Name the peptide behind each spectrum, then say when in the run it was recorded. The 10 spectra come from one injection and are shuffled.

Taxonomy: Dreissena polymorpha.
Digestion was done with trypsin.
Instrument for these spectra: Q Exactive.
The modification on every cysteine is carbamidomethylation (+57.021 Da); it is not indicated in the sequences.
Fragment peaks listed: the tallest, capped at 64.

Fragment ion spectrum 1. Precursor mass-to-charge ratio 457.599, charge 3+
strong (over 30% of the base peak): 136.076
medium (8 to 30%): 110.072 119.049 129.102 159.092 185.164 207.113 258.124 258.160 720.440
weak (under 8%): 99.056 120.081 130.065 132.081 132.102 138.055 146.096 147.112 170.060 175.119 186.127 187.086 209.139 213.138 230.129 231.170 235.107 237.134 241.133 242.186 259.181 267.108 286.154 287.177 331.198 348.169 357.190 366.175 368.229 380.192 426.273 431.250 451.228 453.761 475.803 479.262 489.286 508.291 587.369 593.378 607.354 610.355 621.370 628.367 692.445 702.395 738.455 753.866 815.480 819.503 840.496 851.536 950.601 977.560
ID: YAWVLKLEHVL
Posterior probability: 99%
Matched peaks: 110.072 (imm. H) | 132.102 (y1) | 136.076 (imm. Y) | 159.092 (imm. W) | 207.113 (a2) | 209.139 (internal HV-CO) | 230.129 (internal AW-CO) | 231.170 (y2) | 235.107 (b2) | 237.134 (internal HV) | 242.186 (internal LK) | 258.124 (internal AW) | 258.160 (internal WV-CO) | 267.108 (internal EH) | 286.154 (internal WV) | 357.190 (internal AWV) | 366.175 (internal EHV) | 368.229 (y3) | 380.192 (internal LEH) | 426.273 (y7^2) | 475.803 (y8^2) | 479.262 (y4-H2O) | 508.291 (internal KLEH) | 610.355 (y5) | 720.440 (y6-H2O) | 738.455 (y6) | 851.536 (y7) | 950.601 (y8)
Eluted at 76.5 min

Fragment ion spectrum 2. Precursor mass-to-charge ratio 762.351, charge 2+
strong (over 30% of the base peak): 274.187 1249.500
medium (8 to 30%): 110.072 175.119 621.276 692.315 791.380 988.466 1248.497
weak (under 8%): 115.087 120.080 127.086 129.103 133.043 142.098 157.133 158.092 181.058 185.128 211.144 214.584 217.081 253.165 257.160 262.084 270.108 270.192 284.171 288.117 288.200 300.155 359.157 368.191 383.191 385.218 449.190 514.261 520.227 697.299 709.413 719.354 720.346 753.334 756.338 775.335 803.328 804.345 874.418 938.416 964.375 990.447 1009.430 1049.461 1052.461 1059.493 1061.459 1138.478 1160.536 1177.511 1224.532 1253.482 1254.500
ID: LADTANM(+15.99)VATAGGCR
Posterior probability: 99%
Matched peaks: 133.043 (imm. C(cam)) | 157.133 (a2) | 158.092 (y1-NH3) | 175.119 (y1) | 185.128 (b2) | 270.108 (internal ADT-H2O) | 288.117 (internal ADT) | 300.155 (b3) | 359.157 (internal ADTA) | 383.191 (b4-H2O) | 449.190 (y4) | 520.227 (y5) | 621.276 (y6) | 692.315 (y7) | 697.299 (y14-NH3^2) | 791.380 (y8) | 874.418 (y9-CH4SO) | 938.416 (y9) | 988.466 (y10-CH4SO) | 1052.461 (y10) | 1059.493 (y11-CH4SO) | 1224.532 (y12)
Eluted at 31.0 min

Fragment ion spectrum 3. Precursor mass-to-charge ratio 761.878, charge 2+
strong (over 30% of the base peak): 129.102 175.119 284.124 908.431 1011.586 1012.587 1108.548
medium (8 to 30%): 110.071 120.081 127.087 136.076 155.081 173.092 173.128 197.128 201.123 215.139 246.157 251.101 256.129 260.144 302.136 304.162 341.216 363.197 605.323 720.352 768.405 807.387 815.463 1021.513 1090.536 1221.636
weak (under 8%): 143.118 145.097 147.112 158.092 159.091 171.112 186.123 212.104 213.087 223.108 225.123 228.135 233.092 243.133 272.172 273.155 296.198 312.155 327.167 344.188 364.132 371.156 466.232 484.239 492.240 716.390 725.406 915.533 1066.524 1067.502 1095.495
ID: ATELSLTSDLESTR
Posterior probability: 90%
Matched peaks: 145.097 (a2) | 155.081 (b2-H2O) | 158.092 (y1-NH3) | 173.092 (b2) | 175.119 (y1) | 284.124 (b3-H2O) | 302.136 (b3) | 363.197 (y3) | 484.239 (b5-H2O) | 492.240 (y4) | 605.323 (y5) | 716.390 (b7) | 720.352 (y6) | 807.387 (y7) | 908.431 (y8) | 1021.513 (y9) | 1090.536 (y10-H2O) | 1108.548 (y10) | 1221.636 (y11)
Eluted at 59.5 min

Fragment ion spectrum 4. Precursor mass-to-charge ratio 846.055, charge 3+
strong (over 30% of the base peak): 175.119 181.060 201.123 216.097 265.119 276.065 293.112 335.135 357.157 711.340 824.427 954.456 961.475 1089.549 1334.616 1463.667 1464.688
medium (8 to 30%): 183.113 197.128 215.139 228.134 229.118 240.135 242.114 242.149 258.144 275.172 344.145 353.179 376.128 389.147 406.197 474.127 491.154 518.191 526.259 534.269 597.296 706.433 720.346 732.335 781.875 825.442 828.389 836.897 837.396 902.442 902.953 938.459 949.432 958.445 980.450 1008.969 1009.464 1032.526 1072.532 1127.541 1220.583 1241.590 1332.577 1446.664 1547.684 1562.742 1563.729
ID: SQCDIELQVENMGAHLNAYTSR
Posterior probability: 99%
Matched peaks: 175.119 (y1) | 201.123 (internal DI-CO) | 216.097 (b2) | 228.134 (internal QV) | 229.118 (internal DI) | 242.149 (internal LQ) | 265.119 (internal YT) | 276.065 (internal CD) | 376.128 (b3) | 389.147 (internal CDI) | 474.127 (b4-NH3) | 491.154 (b4) | 518.191 (internal CDIE) | 526.259 (y4) | 597.296 (y5) | 711.340 (y6) | 732.335 (y13^2) | 781.875 (y14^2) | 824.427 (y7) | 836.897 (y15-H2O^2) | 837.396 (y15-NH3^2) | 902.442 (y16^2) | 958.445 (y17-NH3^2) | 961.475 (y8) | 1032.526 (y9) | 1072.532 (y10-NH3) | 1089.549 (y10) | 1220.583 (y11) | 1334.616 (y12) | 1446.664 (y13-NH3) | 1463.667 (y13) | 1562.742 (y14)
Eluted at 73.4 min

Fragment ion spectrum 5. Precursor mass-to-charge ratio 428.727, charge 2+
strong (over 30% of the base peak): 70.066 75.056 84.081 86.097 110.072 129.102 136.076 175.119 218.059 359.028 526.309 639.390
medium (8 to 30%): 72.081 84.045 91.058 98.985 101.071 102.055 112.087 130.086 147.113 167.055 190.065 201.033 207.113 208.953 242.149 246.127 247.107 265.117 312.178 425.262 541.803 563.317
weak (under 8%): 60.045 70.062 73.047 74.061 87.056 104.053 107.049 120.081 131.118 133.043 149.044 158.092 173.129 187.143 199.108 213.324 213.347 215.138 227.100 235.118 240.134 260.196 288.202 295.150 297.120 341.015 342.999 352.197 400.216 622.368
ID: GCLTLHR
Posterior probability: 99%
Matched peaks: 74.061 (imm. T) | 86.097 (imm. L/I) | 110.072 (imm. H) | 112.087 (imm. R-NH3) | 133.043 (imm. C(cam)) | 158.092 (y1-NH3) | 175.119 (y1) | 190.065 (a2) | 218.059 (b2) | 295.150 (y2-NH3) | 312.178 (y2) | 352.197 (internal TLH) | 400.216 (y6^2) | 425.262 (y3) | 526.309 (y4) | 622.368 (y5-NH3) | 639.390 (y5)
Eluted at 22.0 min

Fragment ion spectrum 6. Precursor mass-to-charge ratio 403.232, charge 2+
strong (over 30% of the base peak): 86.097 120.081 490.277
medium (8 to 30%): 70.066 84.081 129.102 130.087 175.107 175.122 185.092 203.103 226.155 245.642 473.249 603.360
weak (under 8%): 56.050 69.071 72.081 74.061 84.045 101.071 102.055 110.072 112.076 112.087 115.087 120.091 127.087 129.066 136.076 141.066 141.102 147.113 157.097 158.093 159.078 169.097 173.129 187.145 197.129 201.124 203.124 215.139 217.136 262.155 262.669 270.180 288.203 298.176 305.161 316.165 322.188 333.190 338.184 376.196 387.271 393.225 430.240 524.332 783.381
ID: TTIPAFR
Posterior probability: 99%
Matched peaks: 70.066 (imm. P) | 74.061 (a1) | 86.097 (imm. L/I) | 112.087 (imm. R-NH3) | 120.081 (imm. F) | 141.102 (internal PA-CO) | 158.093 (y1-NH3) | 169.097 (internal PA) | 175.107 (a2) | 185.092 (b2-H2O) | 187.145 (internal TI-CO) | 197.129 (internal TI-H2O) | 203.103 (b2) | 215.139 (internal TI) | 245.642 (y4^2) | 298.176 (b3-H2O) | 305.161 (y2-NH3) | 316.165 (internal PAF) | 322.188 (y2) | 376.196 (y3-NH3) | 393.225 (y3) | 473.249 (y4-NH3) | 490.277 (y4) | 603.360 (y5)
Eluted at 43.9 min

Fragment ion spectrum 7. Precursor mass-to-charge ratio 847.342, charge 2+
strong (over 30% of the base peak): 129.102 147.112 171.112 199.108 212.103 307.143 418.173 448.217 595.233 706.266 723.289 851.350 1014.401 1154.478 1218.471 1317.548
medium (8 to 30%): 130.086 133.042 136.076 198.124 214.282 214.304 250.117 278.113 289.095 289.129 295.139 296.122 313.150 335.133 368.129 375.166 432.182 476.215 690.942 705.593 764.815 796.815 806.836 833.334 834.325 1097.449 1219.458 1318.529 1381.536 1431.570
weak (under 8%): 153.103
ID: TPNYGM(+15.99)YQQCQCK
Posterior probability: 99%
Matched peaks: 129.102 (y1-H2O) | 130.086 (y1-NH3) | 133.042 (imm. C(cam)) | 136.076 (imm. Y) | 147.112 (y1) | 171.112 (a2) | 199.108 (b2) | 212.103 (internal PN) | 250.117 (internal NY-CO) | 278.113 (internal NY) | 289.095 (internal QC) | 295.139 (b3-H2O) | 296.122 (b3-NH3) | 307.143 (y2) | 313.150 (b3) | 335.133 (internal NYG) | 368.129 (internal YGM(+15.99)) | 375.166 (internal PNY) | 418.173 (y3-NH3) | 448.217 (a4) | 476.215 (b4) | 595.233 (y4) | 706.266 (y5-NH3) | 723.289 (y5) | 764.815 (y12-CH4SO^2) | 796.815 (y12^2) | 834.325 (y6-NH3) | 851.350 (y6) | 1014.401 (y7) | 1097.449 (y8-CH4SO) | 1154.478 (y9-CH4SO) | 1218.471 (y9) | 1381.536 (y10) | 1431.570 (y11-CH4SO)
Eluted at 28.5 min

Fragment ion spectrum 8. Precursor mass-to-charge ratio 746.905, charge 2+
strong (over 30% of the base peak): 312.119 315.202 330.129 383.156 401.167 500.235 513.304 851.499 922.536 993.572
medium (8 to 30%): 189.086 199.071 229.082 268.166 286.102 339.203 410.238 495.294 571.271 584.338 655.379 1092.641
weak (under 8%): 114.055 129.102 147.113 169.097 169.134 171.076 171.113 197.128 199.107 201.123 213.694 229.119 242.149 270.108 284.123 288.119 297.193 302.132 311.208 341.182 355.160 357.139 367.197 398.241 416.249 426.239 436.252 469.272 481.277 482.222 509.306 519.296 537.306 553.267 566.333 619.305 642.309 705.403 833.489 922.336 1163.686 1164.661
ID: (+42.01)-ADTAVAAPVAAPTPAK
Posterior probability: 99%
Matched peaks: 114.055 (b1) | 129.102 (y1-H2O) | 147.113 (y1) | 169.097 (internal AP) | 169.134 (internal PV-CO) | 171.113 (internal AV) | 197.128 (internal PV) | 199.107 (internal PT) | 201.123 (y2-NH3) | 229.082 (b2) | 242.149 (internal AVA) | 268.166 (internal APV) | 270.108 (internal DTA-H2O) | 288.119 (internal DTA) | 297.193 (y3-H2O) | 302.132 (a3) | 312.119 (b3-H2O) | 315.202 (y3) | 330.129 (b3) | 339.203 (internal VAAP) | 341.182 (internal AAPT) | 367.197 (internal APTP) | 383.156 (b4-H2O) | 398.241 (y4-H2O) | 401.167 (b4) | 416.249 (y4) | 436.252 (internal PVAAP) | 482.222 (b5-H2O) | 495.294 (y5-H2O) | 500.235 (b5) | 513.304 (y5) | 537.306 (internal PVAAPT) | 553.267 (b6-H2O) | 566.333 (y6-H2O) | 571.271 (b6) | 584.338 (y6) | 642.309 (b7) | 655.379 (y7) | 833.489 (y9-H2O) | 851.499 (y9) | 922.536 (y10) | 993.572 (y11) | 1092.641 (y12) | 1163.686 (y13)
Eluted at 57.2 min

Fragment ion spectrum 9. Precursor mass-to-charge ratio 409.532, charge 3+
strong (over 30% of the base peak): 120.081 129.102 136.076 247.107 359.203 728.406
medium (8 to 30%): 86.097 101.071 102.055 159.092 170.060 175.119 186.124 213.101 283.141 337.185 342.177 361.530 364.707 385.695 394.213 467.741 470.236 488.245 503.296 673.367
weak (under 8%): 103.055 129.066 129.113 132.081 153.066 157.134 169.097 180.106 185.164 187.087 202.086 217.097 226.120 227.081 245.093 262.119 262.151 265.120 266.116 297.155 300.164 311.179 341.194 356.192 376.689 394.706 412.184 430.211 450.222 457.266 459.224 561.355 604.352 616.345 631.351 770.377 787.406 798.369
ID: EYFNGKEPSR
Posterior probability: 99%
Matched peaks: 102.055 (a1) | 120.081 (imm. F) | 129.113 (imm. R) | 136.076 (imm. Y) | 175.119 (y1) | 180.106 (y3^2) | 186.124 (internal GK) | 262.119 (internal FN) | 262.151 (y2) | 265.120 (a2) | 300.164 (y5-NH3^2) | 337.185 (y6^2) | 341.194 (y3-H2O) | 342.177 (y3-NH3) | 359.203 (y3) | 385.695 (y7-NH3^2) | 412.184 (a3) | 459.224 (y8-NH3^2) | 467.741 (y8^2) | 470.236 (y4-H2O) | 488.245 (y4) | 616.345 (y5) | 673.367 (y6) | 770.377 (y7-NH3) | 787.406 (y7)
Eluted at 23.4 min

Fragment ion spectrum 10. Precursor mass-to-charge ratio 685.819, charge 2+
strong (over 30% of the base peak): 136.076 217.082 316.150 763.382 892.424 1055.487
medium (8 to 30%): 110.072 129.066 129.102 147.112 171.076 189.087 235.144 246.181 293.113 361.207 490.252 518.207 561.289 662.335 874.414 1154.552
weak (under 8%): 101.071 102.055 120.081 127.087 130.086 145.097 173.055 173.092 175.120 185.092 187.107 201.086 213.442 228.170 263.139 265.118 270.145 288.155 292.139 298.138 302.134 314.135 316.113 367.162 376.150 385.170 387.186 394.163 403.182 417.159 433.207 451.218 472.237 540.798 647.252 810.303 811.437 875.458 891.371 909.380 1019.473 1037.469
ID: TDVYETTAEDVK
Posterior probability: 99%
Matched peaks: 102.055 (imm. E) | 129.102 (y1-H2O) | 130.086 (y1-NH3) | 136.076 (imm. Y) | 145.097 (internal TA-CO) | 147.112 (y1) | 173.092 (internal TA) | 189.087 (a2) | 201.086 (internal AE) | 217.082 (b2) | 228.170 (y2-H2O) | 235.144 (internal VY-CO) | 246.181 (y2) | 263.139 (internal VY) | 265.118 (internal YE-CO) | 288.155 (a3) | 293.113 (internal YE) | 298.138 (b3-H2O) | 302.134 (internal TAE) | 316.113 (internal AED) | 316.150 (b3) | 361.207 (y3) | 376.150 (internal YET-H2O) | 394.163 (internal YET) | 403.182 (internal ETTA) | 417.159 (internal TAED) | 472.237 (y4-H2O) | 490.252 (y4) | 561.289 (y5) | 662.335 (y6) | 763.382 (y7) | 874.414 (y8-H2O) | 892.424 (y8) | 1037.469 (y9-H2O) | 1055.487 (y9) | 1154.552 (y10)
Eluted at 39.0 min